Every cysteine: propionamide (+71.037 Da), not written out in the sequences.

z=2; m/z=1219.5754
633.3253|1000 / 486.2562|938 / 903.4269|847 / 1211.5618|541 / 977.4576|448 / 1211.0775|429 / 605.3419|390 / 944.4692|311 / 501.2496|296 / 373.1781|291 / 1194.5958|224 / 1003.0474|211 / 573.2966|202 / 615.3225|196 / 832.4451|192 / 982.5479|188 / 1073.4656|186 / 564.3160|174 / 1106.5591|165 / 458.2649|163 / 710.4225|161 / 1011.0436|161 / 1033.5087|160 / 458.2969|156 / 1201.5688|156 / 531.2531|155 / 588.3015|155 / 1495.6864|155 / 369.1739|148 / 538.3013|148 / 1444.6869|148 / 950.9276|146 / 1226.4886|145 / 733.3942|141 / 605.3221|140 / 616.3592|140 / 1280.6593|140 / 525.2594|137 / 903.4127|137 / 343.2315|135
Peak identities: 616.3592 -> y5; 832.4451 -> y7; 903.4269 -> y15^2; 1033.5087 -> y17^2; 373.1781 -> b4; 486.2562 -> b5; 633.3253 -> b6; 944.4692 -> b9; 615.3225 -> b6-18; 458.2649 -> a5; 1211.0775 -> precursor-17^2
Candidates, best first:
#1 DVSALFPDVVNCM[Oxidation]QTDNLELK [90%]
Modified residues: oxidation on M13
Molecular formula: C104H168N26O37S2
Monoisotopic mass: 2437.1505 Da
Precursor mass error: -5.8 ppm
Neutral mass: 2437.136 Da

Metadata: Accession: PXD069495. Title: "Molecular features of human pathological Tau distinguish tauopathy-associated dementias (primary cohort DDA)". This sample is of Homo sapiens origin. The sample: material: cerebral cortex; clinical group: Alzheimer disease; extract: sarkosyl-insoluble fraction. Proteolysis: trypsin. Tandem mass spectra were obtained on timsTOF Pro.